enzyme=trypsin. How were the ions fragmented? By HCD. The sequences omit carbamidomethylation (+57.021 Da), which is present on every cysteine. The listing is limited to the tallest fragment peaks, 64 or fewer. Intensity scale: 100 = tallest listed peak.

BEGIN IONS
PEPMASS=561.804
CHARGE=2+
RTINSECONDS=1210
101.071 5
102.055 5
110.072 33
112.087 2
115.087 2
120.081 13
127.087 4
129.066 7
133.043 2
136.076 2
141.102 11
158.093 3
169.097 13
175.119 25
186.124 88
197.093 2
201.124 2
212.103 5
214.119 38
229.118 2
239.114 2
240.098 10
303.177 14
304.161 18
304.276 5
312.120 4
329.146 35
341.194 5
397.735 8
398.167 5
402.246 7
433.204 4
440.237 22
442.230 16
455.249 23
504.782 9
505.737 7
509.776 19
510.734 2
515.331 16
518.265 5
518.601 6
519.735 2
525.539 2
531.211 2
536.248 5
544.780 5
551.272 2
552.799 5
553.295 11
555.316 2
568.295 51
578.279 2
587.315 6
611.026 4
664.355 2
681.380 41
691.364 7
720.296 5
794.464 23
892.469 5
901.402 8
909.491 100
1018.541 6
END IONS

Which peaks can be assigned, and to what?
immonium Q	101.071
immonium H	110.072
immonium R-NH3	112.087
y1-NH3	158.093
y1	175.119
a2	186.124
b2-NH3	197.093
internal DL-CO	201.124
b2	214.119
internal DL	229.118
y2	303.177
b3-NH3	312.120
b3	329.146
y5 2+	341.194
y6 2+	397.735
y3	440.237
b4	442.230
y7 2+	455.249
y8 2+	504.782
y4-NH3	551.272
parent-H2O 2+	552.799
parent-NH3 2+	553.295
b5	555.316
y4	568.295
y5-NH3	664.355
y5	681.380
y6	794.464
y7-NH3	892.469
y7	909.491

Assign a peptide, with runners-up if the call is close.
NVDLIQHQR (high, 99%)

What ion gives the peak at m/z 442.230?
The peak at m/z 442.230 comes from b4, that is, the first 4 residues (NVDL), charge 1+.

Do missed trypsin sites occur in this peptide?
No.

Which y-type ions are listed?
y1, y2, y3, y4, y5, y6, y7 and y8.

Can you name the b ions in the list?
b2, b3, b4 and b5.